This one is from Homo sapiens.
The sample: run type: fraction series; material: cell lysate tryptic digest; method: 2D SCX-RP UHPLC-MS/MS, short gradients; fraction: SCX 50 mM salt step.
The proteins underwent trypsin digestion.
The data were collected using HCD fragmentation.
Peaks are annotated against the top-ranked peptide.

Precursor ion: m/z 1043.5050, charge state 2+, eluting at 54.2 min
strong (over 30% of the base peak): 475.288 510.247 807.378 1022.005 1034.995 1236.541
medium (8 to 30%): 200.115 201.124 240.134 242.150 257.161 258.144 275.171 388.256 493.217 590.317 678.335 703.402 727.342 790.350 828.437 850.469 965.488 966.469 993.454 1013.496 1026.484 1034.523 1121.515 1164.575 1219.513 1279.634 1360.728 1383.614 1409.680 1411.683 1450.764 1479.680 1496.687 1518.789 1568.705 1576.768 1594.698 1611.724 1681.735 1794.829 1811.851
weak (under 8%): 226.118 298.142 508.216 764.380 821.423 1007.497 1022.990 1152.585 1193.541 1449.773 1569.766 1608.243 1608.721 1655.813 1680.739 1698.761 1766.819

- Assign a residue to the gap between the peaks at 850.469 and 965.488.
  The observed gap, 115.019, agrees with the residue mass of aspartate (D), 115.027.

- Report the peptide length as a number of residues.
  Residues: 16.

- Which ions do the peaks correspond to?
  y_2 +QK at 275.171; y_3 +L at 388.256; y_4 +S at 475.288; y_5 +D at 590.317; y_6 +L at 703.402; y_7 +F at 850.469; y_8 +D at 965.488; y_10 +WQ at 1279.634; y_13 +PAE at 1576.768; b_1 +(+43.01)-R at 200.115; b_3 +FY at 510.247; b_5 +PA at 678.335; b_6 +E at 807.378; b_7 +W at 993.454; b_8 +Q at 1121.515; b_9 +D at 1236.541; b_10 +F at 1383.614; b_11 +L at 1496.687; b_12 +D at 1611.724; b_13 +S at 1698.761; b_14 +L at 1811.851; y_2-H2O at 257.161; y_2-NH3 at 258.144; b_3-NH3 at 493.217; b_6-NH3 at 790.350; b_9-NH3 at 1219.513; b_11-NH3 at 1479.680; b_12-NH3 at 1594.698; b_13-H2O at 1680.739; b_13-NH3 at 1681.735; b_14-NH3 at 1794.829; prec-NH3++ at 1034.995; int SL at 201.124; int LQ at 242.150; int PAE at 298.142

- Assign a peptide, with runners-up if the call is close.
  (+43.01)-RFYPAEWQDFLDSLQK, probability 99%

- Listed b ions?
  b1, b3, b5, b6, b7, b8, b9, b10, b11, b12, b13 and b14.

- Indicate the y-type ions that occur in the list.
  y2, y3, y4, y5, y6, y7, y8, y10 and y13.

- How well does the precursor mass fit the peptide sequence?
  The calculated value is m/z 1043.5051, and the resulting error is -0.1 ppm.